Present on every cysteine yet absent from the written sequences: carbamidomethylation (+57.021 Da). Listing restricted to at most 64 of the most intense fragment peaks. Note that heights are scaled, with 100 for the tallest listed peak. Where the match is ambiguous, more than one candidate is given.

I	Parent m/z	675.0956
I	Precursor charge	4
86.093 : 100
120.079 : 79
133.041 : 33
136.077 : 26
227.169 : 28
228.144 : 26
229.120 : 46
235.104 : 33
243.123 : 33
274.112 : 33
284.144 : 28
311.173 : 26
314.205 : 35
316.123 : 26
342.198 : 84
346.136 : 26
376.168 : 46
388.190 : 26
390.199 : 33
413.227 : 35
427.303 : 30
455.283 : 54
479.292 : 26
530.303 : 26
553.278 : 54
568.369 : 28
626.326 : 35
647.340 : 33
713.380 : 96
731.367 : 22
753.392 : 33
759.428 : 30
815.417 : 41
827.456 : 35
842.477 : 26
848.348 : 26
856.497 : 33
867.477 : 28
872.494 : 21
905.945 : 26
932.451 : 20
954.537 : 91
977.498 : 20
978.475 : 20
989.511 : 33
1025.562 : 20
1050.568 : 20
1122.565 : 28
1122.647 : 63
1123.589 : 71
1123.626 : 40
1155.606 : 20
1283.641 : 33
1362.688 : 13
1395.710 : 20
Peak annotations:
- Imm-L/I, 86.093
- Imm-F, 120.079
- Imm-C(cam), 133.041
- b2, 229.120
- a3, 314.205
- b3, 342.198
- b4, 455.283
- y11-NH3++, 553.278
- b5, 568.369
- y5, 626.326
- y24-H2O++, 1283.641
- y13, 1395.710
Match: IDILINCAAGNFLCPAGALSFNAFK - very likely, 90%
Mods: only the fixed ones; Calculated mass: 2696.3455 Da; Mass error: +2.9 ppm; Share of listed intensity explained: 30%; Cleavages seen: 6 of 24; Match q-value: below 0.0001; Residues the ladder does not order: I1-D2, N6-F12, L13-S20, F21-K25

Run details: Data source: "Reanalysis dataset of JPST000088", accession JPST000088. The sample comes from Homo sapiens. Peptides were produced with trypsin as the protease. These spectra were measured on TripleTOF 5600.